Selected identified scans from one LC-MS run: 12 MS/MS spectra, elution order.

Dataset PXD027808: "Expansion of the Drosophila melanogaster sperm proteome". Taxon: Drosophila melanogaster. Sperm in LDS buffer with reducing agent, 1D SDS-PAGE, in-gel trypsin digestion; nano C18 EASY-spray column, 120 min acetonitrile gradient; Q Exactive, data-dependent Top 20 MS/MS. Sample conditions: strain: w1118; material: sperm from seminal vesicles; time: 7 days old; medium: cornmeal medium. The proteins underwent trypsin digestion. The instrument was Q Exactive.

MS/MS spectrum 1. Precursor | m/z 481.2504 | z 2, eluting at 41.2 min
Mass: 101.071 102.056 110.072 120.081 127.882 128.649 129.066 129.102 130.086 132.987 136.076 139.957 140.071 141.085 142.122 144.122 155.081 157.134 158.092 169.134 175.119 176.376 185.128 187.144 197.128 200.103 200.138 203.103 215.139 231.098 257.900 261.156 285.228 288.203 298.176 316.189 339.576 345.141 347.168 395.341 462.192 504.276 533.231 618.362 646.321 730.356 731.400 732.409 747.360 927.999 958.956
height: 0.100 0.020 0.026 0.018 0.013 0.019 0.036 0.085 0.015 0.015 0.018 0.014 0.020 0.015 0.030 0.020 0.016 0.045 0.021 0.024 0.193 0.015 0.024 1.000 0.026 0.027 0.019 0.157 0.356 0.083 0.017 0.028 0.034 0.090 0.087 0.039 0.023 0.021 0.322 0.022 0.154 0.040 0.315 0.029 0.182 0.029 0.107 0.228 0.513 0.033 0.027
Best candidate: TENLSELR - very likely
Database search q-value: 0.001
Interpreted peaks:
102.056 → imm. E
158.092 → y1-NH3
175.119 → y1
203.103 → a2
231.098 → b2
288.203 → y2
345.141 → b3
504.276 → y4
731.400 → y6

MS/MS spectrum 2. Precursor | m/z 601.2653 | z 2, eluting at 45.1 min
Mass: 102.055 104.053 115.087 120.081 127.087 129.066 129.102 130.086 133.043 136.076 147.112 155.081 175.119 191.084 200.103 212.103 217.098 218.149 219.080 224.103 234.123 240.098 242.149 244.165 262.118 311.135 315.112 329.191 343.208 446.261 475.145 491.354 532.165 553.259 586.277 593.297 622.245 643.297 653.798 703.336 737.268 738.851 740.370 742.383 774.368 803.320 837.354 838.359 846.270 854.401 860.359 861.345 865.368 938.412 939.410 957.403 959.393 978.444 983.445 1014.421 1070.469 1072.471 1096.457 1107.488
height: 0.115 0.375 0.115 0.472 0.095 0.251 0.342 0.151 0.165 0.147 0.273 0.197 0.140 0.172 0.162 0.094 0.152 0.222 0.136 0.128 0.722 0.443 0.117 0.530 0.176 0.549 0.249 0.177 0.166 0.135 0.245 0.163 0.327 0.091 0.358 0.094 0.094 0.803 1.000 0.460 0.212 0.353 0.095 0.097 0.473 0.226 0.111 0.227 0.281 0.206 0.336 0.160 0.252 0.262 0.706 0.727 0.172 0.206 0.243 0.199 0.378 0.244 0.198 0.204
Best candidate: MSENMYAEVK - very likely
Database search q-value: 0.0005
Interpreted peaks:
102.055 → imm. E
104.053 → imm. M
129.102 → y1-H2O
130.086 → y1-NH3
136.076 → imm. Y
147.112 → y1
191.084 → a2
219.080 → b2
446.261 → y4
740.370 → y6
854.401 → y7
983.445 → y8
1070.469 → y9
Another precursor seems to contribute: C[Carbamidomethyl]GPC[Carbamidomethyl]GPC[Carbamidomethyl]GPGC[Carbamidomethyl]GPC[Carbamidomethyl]GPR (3+), giving y1 175.119, b3 315.112, y3 329.191, b5 532.165, y5 586.277, y6 643.297, b8 846.270, y9 957.403, y10 1014.421

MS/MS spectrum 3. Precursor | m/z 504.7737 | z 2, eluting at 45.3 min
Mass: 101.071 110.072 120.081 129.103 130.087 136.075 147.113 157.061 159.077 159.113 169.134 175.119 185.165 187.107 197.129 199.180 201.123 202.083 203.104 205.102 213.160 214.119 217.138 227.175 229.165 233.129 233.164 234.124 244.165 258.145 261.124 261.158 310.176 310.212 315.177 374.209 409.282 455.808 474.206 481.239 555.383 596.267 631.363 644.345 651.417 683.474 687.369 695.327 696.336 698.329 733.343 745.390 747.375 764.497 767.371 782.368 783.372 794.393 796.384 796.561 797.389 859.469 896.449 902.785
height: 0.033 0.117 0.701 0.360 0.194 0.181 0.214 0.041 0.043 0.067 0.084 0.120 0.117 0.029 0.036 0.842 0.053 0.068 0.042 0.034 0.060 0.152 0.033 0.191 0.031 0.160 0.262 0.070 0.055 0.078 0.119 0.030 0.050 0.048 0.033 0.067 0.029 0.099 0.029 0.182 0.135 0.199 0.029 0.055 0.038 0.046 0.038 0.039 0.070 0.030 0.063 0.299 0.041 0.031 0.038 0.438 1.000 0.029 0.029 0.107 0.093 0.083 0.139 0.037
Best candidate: LISVDGNYK - near certain
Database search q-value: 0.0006
Interpreted peaks:
129.103 → y1-H2O
130.087 → y1-NH3
136.075 → imm. Y
147.113 → y1
199.180 → a2
227.175 → b2
310.176 → y2
481.239 → y4
596.267 → y5
782.368 → y7

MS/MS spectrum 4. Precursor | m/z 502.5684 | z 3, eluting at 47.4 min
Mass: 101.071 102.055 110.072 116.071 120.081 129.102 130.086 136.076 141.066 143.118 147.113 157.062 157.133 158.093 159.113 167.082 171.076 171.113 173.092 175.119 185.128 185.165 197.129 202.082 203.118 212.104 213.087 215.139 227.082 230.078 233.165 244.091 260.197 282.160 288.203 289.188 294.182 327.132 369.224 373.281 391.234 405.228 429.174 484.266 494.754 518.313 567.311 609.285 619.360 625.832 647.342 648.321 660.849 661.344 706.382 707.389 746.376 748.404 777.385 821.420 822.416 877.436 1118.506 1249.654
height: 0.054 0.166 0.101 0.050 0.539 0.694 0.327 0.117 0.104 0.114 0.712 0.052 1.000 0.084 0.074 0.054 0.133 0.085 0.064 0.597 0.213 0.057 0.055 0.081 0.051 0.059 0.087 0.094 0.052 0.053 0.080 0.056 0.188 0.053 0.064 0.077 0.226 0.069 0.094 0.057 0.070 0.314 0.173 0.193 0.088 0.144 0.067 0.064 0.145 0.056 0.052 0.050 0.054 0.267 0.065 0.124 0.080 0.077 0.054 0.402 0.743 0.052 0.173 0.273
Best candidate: SNPNDTEETIVMR - very likely
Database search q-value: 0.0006
Interpreted peaks:
102.055 → imm. E
158.093 → y1-NH3
175.119 → y1
202.082 → b2
203.118 → y3++
405.228 → y3
518.313 → y4
619.360 → y5
748.404 → y6

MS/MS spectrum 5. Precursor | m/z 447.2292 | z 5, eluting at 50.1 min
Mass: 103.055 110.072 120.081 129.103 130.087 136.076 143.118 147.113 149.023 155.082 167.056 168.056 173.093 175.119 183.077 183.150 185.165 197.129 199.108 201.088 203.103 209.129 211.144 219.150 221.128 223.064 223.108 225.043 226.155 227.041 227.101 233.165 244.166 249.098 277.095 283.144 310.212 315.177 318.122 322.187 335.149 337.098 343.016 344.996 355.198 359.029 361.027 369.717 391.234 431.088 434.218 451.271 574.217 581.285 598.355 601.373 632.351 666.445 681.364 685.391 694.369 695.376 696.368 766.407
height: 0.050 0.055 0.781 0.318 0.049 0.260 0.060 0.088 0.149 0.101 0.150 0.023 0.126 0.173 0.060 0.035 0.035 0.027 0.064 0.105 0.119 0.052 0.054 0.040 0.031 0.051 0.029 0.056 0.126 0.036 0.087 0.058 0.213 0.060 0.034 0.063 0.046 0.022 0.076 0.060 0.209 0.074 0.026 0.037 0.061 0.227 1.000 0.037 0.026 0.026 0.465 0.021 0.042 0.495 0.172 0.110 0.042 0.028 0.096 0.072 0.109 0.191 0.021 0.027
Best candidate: KPEDNLKPEGEFYSPEKPK - very likely
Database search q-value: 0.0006
Interpreted peaks:
120.081 → imm. F
129.103 → y1-H2O
130.087 → y1-NH3
136.076 → imm. Y
147.113 → y1
209.129 → b2-NH3
226.155 → b2
227.101 → b4-NH3++
244.166 → y2
355.198 → b3
598.355 → y5
685.391 → y6

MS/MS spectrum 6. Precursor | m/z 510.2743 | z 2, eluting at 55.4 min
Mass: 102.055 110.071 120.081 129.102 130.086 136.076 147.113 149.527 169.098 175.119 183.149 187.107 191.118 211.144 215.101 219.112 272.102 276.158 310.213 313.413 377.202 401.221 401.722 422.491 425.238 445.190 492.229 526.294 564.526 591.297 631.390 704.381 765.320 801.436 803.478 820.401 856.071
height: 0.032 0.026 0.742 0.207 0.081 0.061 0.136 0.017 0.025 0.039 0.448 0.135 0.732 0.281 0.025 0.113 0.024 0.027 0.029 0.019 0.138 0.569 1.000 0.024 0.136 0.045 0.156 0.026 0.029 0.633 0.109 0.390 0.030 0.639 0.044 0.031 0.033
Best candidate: AFPLVDTEK - near certain
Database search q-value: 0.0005
Interpreted peaks:
102.055 → imm. E
120.081 → imm. F
129.102 → y1-H2O
130.086 → y1-NH3
147.113 → y1
183.149 → internal PL-CO
187.107 → internal VD-CO
191.118 → a2
211.144 → internal PL
215.101 → internal VD
219.112 → b2
276.158 → y2
310.213 → internal PLV
377.202 → y3
401.221 → y7++
425.238 → internal PLVD
445.190 → internal VDTE
492.229 → y4
591.297 → y5
704.381 → y6
801.436 → y7

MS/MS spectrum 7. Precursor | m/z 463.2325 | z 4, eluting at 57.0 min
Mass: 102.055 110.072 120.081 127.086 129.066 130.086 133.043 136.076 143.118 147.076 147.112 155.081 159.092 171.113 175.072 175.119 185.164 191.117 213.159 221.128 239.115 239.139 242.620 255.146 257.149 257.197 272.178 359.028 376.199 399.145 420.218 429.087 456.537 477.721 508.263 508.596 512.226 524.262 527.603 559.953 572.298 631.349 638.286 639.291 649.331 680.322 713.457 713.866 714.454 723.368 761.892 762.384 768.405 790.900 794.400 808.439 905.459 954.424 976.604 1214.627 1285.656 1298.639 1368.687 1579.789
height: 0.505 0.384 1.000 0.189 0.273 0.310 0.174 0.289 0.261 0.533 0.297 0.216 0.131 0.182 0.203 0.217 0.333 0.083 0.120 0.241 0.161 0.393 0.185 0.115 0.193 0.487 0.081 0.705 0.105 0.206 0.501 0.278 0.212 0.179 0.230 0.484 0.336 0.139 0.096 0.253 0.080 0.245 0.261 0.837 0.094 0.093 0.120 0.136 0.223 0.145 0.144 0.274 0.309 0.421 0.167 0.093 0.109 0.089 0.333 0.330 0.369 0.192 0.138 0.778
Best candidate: SSPGPGAHDVHNRPFFK - very likely
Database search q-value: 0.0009
Interpreted peaks:
110.072 → imm. H
120.081 → imm. F
130.086 → y1-NH3
147.076 → a2
147.112 → y1
175.072 → b2
221.128 → y3++
808.439 → y6

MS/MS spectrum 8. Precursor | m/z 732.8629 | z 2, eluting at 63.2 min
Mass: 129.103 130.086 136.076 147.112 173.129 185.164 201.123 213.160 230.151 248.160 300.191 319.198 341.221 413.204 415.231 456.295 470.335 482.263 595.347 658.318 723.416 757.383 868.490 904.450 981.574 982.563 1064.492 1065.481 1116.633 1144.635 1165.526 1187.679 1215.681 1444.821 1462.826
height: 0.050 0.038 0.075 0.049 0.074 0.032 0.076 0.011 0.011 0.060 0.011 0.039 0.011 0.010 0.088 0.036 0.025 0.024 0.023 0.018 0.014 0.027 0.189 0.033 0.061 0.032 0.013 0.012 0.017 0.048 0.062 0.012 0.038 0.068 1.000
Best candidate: SLVTC[Carbamidomethyl]FVQDPNGK - near certain
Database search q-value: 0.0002
Interpreted peaks:
129.103 → y1-H2O
130.086 → y1-NH3
147.112 → y1
173.129 → a2
201.123 → b2
300.191 → b3
415.231 → y4
658.318 → y6
757.383 → y7
904.450 → y8
1064.492 → y9
1165.526 → y10

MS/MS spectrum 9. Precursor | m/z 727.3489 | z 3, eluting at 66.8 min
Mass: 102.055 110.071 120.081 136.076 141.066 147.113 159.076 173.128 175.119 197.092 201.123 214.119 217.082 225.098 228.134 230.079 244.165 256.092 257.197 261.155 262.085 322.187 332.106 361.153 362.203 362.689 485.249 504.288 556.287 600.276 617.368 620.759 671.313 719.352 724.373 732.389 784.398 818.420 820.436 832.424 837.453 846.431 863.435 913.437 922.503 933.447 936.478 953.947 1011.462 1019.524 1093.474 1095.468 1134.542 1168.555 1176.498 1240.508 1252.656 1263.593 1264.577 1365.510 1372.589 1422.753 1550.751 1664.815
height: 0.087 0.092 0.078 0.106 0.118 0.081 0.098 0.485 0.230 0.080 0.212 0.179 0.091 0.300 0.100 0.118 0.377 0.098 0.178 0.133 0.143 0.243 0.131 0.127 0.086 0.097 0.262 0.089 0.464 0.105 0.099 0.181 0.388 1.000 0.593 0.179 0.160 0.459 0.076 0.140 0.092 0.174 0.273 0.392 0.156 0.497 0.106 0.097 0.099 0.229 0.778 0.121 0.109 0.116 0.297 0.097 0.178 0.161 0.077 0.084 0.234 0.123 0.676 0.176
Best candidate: GTDGGELSTVEDGVMDISNKR - very likely
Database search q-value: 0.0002
Interpreted peaks:
102.055 → imm. E
141.066 → b2-H2O
159.076 → b2
175.119 → y1
256.092 → b3-H2O
504.288 → y4
617.368 → y5
732.389 → y6
832.424 → y15++
846.431 → y7-NH3
863.435 → y7
953.947 → y18++
1011.462 → y19++
1019.524 → y9
1134.542 → y10
1263.593 → y11
1550.751 → y14
Another precursor seems to contribute: VNM[Oxidation]C[Carbamidomethyl]DVYAYFR (2+), giving b2 214.119, y2 322.187, b3 361.153, y3 485.249, y4 556.287, y5 719.352, y6 818.420, y7 933.447, y8 1093.474, y9 1240.508

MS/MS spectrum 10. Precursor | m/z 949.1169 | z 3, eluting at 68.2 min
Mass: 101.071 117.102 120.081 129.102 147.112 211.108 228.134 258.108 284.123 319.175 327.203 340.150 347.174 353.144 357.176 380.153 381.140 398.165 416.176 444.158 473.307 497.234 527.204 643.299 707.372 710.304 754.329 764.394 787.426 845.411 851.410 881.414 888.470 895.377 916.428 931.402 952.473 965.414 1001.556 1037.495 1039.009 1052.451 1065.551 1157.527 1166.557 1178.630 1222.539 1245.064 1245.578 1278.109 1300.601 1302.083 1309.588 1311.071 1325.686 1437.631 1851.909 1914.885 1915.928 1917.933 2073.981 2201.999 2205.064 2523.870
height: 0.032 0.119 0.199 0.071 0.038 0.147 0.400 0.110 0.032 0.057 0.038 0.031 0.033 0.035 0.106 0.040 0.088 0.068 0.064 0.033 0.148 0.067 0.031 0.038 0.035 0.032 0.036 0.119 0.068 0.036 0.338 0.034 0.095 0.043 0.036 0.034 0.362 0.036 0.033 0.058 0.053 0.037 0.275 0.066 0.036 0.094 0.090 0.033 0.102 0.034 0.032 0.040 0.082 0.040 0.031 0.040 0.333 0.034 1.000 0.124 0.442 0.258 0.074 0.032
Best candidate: VQEGTQEGTPEGC[Carbamidomethyl]FFLLTSGSM[Oxidation]PTKK - near certain
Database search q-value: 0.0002
Interpreted peaks:
101.071 → imm. Q
120.081 → imm. F
129.102 → y1-H2O
147.112 → y1
211.108 → b2-NH3
228.134 → b2
258.108 → internal QE
284.123 → internal PEG
327.203 → internal PTK
340.150 → b3-NH3
357.176 → b3
416.176 → internal QEGT
473.307 → y4
497.234 → b5-H2O
643.299 → b6
707.372 → y6
754.329 → b7-H2O
764.394 → y7
787.426 → y8-CH4SO
845.411 → y15++
851.410 → y8
888.470 → y9-CH4SO
952.473 → y9
1001.556 → y10-CH4SO
1037.495 → y19++
1065.551 → y10
1157.527 → y21-NH3++
1178.630 → y11
1245.064 → y23++
1300.601 → y24-H2O++
1309.588 → y24++
1325.686 → y12
1851.909 → y17-CH4SO
1915.928 → y17
2073.981 → y19

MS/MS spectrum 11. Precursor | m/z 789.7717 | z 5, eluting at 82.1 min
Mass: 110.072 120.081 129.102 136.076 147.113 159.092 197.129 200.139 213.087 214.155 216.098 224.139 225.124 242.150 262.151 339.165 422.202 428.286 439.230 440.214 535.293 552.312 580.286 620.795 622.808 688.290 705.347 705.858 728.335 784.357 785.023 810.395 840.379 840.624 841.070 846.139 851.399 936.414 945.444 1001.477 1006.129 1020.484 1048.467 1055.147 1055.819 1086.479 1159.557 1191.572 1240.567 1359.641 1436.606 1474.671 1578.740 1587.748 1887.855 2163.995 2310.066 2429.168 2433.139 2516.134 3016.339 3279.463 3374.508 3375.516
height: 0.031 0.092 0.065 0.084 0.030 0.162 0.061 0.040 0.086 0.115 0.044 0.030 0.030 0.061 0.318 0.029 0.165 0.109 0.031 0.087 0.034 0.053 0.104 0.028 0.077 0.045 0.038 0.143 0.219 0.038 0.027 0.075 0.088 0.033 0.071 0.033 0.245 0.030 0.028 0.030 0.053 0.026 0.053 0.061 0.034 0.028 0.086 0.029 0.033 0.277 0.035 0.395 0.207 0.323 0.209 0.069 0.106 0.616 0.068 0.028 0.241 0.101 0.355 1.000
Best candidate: QLNTLPDFGNDNPHAFYIWNLDDATRPAAHYDSR - very likely
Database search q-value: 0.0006
Interpreted peaks:
110.072 → imm. H
120.081 → imm. F
136.076 → imm. Y
159.092 → imm. W
213.087 → internal PD
214.155 → a2
216.098 → internal NT
224.139 → b2-H2O
225.124 → b2-NH3
242.150 → b2
262.151 → y2
339.165 → b3-NH3
439.230 → b4-H2O
440.214 → b4-NH3
552.312 → b5-H2O
622.808 → y11++
851.399 → y15++
1006.129 → y26+++
1020.484 → b18-H2O++
1055.147 → y27+++
1191.572 → y20++
1359.641 → y12
1474.671 → y13
1587.748 → y14
1887.855 → y16
2163.995 → y18
3016.339 → y26
3375.516 → y29

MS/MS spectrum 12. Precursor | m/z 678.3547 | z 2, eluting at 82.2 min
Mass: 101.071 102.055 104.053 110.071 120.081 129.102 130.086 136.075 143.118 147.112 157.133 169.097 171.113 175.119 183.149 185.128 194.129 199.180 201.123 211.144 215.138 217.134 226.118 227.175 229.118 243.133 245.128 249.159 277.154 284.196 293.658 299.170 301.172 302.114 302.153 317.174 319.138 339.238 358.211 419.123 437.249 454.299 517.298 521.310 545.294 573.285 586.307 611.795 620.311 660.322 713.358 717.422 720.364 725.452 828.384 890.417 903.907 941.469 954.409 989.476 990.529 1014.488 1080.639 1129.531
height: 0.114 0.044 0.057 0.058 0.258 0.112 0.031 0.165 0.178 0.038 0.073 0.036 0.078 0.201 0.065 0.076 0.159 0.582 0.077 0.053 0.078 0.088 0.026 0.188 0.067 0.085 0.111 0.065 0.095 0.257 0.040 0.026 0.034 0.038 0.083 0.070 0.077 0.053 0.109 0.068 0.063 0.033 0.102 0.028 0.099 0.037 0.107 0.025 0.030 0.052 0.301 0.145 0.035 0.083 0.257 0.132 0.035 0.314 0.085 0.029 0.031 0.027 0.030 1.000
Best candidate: LIGMIDFEYVR - near certain
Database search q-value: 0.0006
Interpreted peaks:
102.055 → imm. E
104.053 → imm. M
120.081 → imm. F
136.075 → imm. Y
143.118 → internal IG-CO
171.113 → internal IG
175.119 → y1
199.180 → a2
201.123 → internal ID-CO
227.175 → b2
229.118 → internal ID
284.196 → b3
302.153 → internal IGM
437.249 → y3
713.358 → y5
828.384 → y6
941.469 → y7
1129.531 → y9